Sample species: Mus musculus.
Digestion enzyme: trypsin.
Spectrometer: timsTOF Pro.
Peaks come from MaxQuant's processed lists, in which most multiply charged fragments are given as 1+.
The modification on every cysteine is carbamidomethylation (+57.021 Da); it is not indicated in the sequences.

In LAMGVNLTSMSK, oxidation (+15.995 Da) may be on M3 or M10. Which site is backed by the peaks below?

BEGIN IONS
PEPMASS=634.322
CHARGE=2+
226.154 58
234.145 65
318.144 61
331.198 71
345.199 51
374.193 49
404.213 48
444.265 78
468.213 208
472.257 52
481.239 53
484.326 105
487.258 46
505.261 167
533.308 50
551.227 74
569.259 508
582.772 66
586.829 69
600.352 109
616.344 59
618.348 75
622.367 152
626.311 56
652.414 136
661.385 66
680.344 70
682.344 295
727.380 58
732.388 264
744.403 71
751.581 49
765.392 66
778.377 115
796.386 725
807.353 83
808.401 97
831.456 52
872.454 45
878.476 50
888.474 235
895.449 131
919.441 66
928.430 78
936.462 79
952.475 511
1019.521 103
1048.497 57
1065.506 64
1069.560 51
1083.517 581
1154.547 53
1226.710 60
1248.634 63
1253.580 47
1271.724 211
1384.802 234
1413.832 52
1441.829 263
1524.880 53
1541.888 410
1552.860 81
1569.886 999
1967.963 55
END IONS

y6 at 682.344, y7 at 796.386 and y9 at 952.475 can be explained by M10 but not by M3. The site is M10, that is, LAMGVNLTSM[Oxidation]SK.

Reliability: confident
Ion assignments:
m/z 796.39: y7
m/z 1083.52: y10
m/z 952.48: y9
m/z 569.26: y5
m/z 682.34: y6
m/z 732.39: y7-64
m/z 888.47: y9-64
m/z 468.21: y4
m/z 505.26: y5-64
m/z 895.45: y8
m/z 778.38: y7-18
m/z 1019.52: y10-64
m/z 444.27: a5
m/z 618.35: y6-64
m/z 234.15: y2
m/z 1065.51: y10-18
m/z 1154.55: y11
m/z 831.46: y8-64
m/z 472.26: b5
m/z 404.21: y4-64